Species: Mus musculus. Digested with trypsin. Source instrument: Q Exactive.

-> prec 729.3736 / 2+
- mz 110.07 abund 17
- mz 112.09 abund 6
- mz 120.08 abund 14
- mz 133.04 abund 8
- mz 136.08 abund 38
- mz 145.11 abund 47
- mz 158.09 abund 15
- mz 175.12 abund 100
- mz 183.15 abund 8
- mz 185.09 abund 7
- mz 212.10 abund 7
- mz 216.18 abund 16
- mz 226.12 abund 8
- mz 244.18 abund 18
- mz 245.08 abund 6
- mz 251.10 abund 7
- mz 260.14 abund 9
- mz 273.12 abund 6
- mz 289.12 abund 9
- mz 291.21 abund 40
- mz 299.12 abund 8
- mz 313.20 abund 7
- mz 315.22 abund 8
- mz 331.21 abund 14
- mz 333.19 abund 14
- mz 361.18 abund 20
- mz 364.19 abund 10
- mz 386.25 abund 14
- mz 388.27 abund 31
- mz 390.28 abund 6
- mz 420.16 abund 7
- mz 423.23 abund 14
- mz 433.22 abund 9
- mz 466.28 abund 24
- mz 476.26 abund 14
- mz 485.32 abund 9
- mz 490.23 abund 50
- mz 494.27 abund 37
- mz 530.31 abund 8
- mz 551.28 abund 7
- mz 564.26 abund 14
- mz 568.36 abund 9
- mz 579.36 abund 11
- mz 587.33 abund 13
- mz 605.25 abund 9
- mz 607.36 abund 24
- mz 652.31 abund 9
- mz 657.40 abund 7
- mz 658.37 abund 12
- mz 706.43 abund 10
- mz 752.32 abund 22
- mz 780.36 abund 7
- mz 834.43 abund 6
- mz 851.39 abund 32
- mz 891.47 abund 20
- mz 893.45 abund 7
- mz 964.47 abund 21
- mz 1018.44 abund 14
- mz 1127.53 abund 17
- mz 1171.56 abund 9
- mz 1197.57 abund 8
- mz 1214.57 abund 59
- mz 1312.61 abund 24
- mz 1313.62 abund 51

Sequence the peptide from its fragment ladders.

The precursor m/z of 729.3736 at charge 2+ translates to a neutral mass of 1456.733 Da.

For the y series, read from the C-terminus and start from water plus a proton (19.018):
y1 175.12: +156.10 = R
y? 361.18: +186.06 = a gap that fits W, or A + D, or E + G (order open)
y? 490.23: +129.05 = E
y? 605.25: +115.02 = D
y? 752.32: +147.07 = F
y? 851.39: +99.07 = V
y? 964.47: +113.08 = L/I
y? 1127.53: +163.06 = Y
y? 1214.57: +87.04 = S
End of the y ladder to MH+: 243.17 = V with the terminal +144.10

b-ion ladder, read starting at the N-terminus, from a single proton (1.007):
b1 244.18: +243.17 = V with the terminal +144.10
b2 331.21: +87.03 = S
b3 494.27: +163.06 = Y
b4 607.36: +113.09 = L/I
b5 706.43: +99.07 = V

What the steps support is [+144.1021]-VSYLVFDE<gap 186.06>R; they leave the rest open. L stands for leucine or isoleucine, which have the same mass.

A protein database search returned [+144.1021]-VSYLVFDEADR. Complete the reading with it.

AD weighs 186.064, for the gap of 186.06.
The whole peptide comes to 1456.732 Da, against 1456.733 measured.

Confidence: 0.99
Annotated peaks:
y1 175.12
y3 361.18
y4 490.23
y5 605.25
y6 752.32
y7 851.39
y8 964.47
y9 1127.53
y10 1214.57
b1 244.18
b2 331.21
b3 494.27
b4 607.36
b5 706.43
y1-NH3 158.09
y2-NH3 273.12
b2-H2O 313.20
b3-H2O 476.26
a1 216.18
a3 466.28
a4 579.36
int. DE 245.08
int. SY 251.10
int. SYL 364.19
immonium R-NH3 112.09
immonium F 120.08
immonium Y 136.08
whole tag 145.11